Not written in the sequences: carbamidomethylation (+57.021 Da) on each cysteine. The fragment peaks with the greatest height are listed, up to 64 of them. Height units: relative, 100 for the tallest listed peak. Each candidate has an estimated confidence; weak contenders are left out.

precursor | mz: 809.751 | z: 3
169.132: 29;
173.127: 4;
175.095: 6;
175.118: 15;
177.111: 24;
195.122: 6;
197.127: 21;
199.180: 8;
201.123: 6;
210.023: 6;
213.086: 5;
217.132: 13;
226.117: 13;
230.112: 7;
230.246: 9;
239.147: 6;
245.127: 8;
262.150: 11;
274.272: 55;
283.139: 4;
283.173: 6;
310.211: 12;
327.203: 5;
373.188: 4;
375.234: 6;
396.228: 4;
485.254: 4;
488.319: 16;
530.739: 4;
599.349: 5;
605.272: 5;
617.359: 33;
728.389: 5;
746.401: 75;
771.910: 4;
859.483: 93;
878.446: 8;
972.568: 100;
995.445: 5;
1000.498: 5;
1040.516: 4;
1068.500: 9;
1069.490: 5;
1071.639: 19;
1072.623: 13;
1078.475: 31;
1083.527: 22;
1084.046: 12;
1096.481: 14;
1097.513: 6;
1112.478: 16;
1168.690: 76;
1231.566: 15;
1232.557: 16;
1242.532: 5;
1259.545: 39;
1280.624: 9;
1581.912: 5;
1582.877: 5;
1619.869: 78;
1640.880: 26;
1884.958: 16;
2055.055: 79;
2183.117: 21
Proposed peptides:
1) FPQGLEDVSTYPVLIEELLSR plus a sodium ion in place of a proton (+21.982 Da), site not determined (90%)
Protein match: Dipeptidase 3 (Dpep3, Q9DA79) | Protein positions: 363-383
Fragment ions: 169.13 int. PV-CO; 173.13 int. LS-CO; 175.12 y1; 197.13 int. PV; 201.12 int. LS; 217.13 a2; 226.12 int. PQ; 245.13 b2; 262.15 y2; 283.14 int. PQG; 310.21 int. PVL; 373.19 b3; 375.23 y3; 488.32 y4; 599.35 y5-H2O; 617.36 y5; 728.39 y6-H2O; 746.40 y6; 859.48 y7; 878.45 y15 2+; 972.57 y8; 995.45 b9; 1068.50 a10; 1071.64 y9; 1078.48 b10-H2O; 1096.48 b10; 1168.69 y10; 1242.53 b11-NH3; 1259.55 b11; 1884.96 y16; 2055.06 y18; 2183.12 y19

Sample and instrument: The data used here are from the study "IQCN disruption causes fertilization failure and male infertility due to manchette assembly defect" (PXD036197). Sampled organism(s): Mus musculus. Conditions of this sample: strain: C57BL/6J; material: testis; time: 8 weeks of age; extract: calmodulin immunoprecipitation eluate. Digestion: trypsin. The measurements were made on Q Exactive HF. Peaks come from MaxQuant's processed lists, in which most multiply charged fragments are given as 1+.